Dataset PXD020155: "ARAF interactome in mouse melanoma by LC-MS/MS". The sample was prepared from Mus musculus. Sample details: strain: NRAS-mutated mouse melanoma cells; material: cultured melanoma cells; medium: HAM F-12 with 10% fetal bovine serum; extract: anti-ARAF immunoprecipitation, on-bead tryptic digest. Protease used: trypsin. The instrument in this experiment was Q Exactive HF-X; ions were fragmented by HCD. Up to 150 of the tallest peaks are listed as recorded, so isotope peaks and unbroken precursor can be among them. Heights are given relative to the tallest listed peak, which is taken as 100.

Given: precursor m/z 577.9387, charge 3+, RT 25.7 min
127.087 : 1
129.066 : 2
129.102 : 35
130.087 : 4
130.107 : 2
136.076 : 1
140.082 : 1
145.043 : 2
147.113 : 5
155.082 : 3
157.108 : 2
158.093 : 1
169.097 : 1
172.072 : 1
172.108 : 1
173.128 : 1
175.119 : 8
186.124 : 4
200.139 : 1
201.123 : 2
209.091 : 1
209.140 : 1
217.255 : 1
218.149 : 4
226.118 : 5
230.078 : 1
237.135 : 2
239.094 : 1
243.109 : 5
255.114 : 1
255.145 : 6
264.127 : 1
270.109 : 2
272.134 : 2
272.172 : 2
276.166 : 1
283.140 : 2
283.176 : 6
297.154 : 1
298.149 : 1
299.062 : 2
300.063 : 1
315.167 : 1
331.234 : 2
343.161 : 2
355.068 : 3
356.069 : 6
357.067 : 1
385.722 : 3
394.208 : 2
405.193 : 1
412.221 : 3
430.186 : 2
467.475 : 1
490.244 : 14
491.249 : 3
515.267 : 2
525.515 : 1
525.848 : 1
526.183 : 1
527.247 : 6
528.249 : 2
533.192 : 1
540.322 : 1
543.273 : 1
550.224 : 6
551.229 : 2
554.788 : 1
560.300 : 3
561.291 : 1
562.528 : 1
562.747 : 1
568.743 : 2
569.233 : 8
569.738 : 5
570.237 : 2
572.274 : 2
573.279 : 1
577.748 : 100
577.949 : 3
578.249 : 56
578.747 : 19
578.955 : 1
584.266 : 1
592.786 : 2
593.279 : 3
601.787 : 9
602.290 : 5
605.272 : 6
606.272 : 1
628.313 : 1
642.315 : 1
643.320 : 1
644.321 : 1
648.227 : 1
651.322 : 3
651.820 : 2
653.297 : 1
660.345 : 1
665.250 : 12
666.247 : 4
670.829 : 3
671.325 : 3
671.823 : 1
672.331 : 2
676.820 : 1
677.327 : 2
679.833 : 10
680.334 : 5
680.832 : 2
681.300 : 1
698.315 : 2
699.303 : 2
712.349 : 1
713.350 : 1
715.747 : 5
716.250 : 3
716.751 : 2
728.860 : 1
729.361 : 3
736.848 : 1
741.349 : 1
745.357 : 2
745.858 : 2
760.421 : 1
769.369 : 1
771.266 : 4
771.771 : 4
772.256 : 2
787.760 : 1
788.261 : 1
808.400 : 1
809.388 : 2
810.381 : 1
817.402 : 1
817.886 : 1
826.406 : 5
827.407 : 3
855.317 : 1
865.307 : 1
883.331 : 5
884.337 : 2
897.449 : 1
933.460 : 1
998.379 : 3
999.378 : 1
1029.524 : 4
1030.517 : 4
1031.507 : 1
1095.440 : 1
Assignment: AGNMGVGMEDGERPRR
Confidence: 0.90
Modifications: none | Chemical formula: C67H114N26O24S2 | Theoretical neutral mass: 1730.7941 Da | Precursor mass error: +0.1 ppm | Bond coverage: 7 of 15 | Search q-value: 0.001 | From protein: Protein PRRC2A (Prrc2a, Q7TSC1) | Position in protein: 1222-1237 | Taxon: Mus musculus | Measured neutral mass: 1730.794 Da | Residues the ladder does not order: A1-G2, G7-D10, G11-R15
Peak annotations: 679.833: y12++; 601.787: y10++; 175.119: y1; 680.334: y12++ isotope; 243.109: b3; 602.290: y10++ isotope; 671.325: y12-NH3++; 385.722: y6++; 651.322: y11++; 593.279: y10-NH3++; 670.829: y12-H2O++; 745.357: y13++; 592.786: y10-H2O++; 680.832: y12++ 2nd isotope; 651.820: y11++ isotope; 157.108: y1-H2O; 745.858: y13++ isotope; 129.066: b2; 671.823: y12-NH3++ isotope; 642.315: y11-H2O++; 158.093: y1-NH3
Further peaks fit a co-eluting peptide: RDYDDMSPR/2 at m/z 577.75, with 272.134: b2; 272.172: y2; 490.244: y4; 550.224: b4; 605.272: y5; 665.250: b5